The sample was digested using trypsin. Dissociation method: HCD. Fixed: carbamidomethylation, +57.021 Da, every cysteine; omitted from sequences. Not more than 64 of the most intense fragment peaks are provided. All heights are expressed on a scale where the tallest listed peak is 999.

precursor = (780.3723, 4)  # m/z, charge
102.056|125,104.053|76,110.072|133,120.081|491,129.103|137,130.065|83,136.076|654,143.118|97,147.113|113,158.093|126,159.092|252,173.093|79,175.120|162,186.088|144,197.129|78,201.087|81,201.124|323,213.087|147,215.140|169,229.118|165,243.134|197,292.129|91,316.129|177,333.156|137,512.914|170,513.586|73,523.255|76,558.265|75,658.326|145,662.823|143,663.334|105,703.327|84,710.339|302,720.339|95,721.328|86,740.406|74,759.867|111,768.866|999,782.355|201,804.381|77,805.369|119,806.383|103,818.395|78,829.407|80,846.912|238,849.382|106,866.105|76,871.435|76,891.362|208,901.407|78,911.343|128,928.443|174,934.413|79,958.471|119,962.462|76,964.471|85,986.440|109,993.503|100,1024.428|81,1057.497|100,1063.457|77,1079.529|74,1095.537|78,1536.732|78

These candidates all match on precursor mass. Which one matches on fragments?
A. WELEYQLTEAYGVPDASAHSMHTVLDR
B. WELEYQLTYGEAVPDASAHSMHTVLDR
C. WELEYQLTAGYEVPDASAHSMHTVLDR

Choose A, WELEYQLTEAYGVPDASAHSMHTVLDR. b and y ion matches: 18 for A, 16 for B and 16 for C.

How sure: high, 99%
Peak annotations: imm E 102.056, imm M 104.053, imm H 110.072, imm Y 136.076, y1-NH3 158.093, imm W 159.092, EA-CO internal 173.093, y1 175.120, VP internal 197.129, EA internal 201.087, TV internal 201.124, PD internal 213.087, LT internal 215.140, LD internal 229.118, EL internal 243.134, YQ internal 292.129, b2 316.129, y14^3+ 512.914, b4 558.265, y12^2+ 662.823, y13^2+ 720.339, b5 721.328, y6 740.406, y14-H2O^2+ 759.867, y14^2+ 768.866, y15^2+ 818.395, y16^2+ 846.912, b6 849.382, y7 871.435, y17^2+ 928.443, y8 958.471, b7 962.462, y9 1095.537, y14 1536.732